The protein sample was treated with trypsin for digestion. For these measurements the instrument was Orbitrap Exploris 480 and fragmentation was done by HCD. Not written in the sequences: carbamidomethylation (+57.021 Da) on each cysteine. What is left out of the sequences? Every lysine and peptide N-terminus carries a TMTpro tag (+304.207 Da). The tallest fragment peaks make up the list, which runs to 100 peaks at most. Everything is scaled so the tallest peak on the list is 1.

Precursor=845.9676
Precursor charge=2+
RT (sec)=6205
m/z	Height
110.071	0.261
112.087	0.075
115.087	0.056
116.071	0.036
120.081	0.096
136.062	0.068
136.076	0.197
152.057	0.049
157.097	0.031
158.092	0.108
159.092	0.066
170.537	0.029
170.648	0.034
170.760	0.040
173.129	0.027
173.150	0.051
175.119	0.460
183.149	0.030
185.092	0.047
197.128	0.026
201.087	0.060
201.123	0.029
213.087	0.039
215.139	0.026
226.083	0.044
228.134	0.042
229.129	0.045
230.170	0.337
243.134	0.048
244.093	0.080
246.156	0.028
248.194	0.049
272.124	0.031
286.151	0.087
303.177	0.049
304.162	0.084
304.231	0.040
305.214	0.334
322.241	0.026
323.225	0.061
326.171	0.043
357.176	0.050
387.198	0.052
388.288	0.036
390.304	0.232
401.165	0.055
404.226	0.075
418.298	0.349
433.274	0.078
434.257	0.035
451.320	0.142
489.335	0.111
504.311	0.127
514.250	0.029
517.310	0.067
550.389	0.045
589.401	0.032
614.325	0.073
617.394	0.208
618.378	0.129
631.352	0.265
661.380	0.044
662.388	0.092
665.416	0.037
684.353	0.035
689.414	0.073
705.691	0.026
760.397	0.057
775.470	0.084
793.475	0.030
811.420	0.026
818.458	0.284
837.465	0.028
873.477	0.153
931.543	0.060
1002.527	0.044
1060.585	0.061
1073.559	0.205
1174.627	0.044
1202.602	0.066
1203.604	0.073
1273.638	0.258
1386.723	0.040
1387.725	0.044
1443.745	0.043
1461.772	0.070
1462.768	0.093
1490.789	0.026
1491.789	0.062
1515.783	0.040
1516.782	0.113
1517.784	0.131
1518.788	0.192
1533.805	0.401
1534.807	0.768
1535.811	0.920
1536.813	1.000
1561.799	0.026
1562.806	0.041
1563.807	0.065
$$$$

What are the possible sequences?
IAEAEIENLTGAR (confidence 99%)

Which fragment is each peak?
112.087: Imm-R-NH3; 158.092: y1-NH3+; 175.119: y1+; 229.129: y2-NH3+; 246.156: y2+; 272.124: int(AEA); 286.151: y3-NH3+; 303.177: y3+; 305.214: tag ion; 357.176: int(IEN); 387.198: y4-NH3+; 390.304: a1+; 401.165: int(AEAE); 404.226: y4+; 418.298: b1+; 489.335: b2+; 517.310: y5+; 614.325: y6-NH3+; 618.378: b3+; 631.352: y6+; 689.414: b4+; 760.397: y7+; 818.458: b5+; 873.477: y8+; 931.543: b6+; 1002.527: y9+; 1060.585: b7+; 1073.559: y10+; 1174.627: b8+; 1202.602: y11+; 1203.604: y11+ 13C; 1273.638: y12+

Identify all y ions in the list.
y1, y2, y3, y4, y5, y6, y7, y8, y9, y10, y11 and y12.

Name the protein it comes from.
Deubiquitinase OTUD6B (OTUD6B, Q8N6M0), residues 119 to 131.

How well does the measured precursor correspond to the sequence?
The error is -0.9 ppm, given a calculated m/z of 845.9684.

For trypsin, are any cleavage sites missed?
No missed cleavages.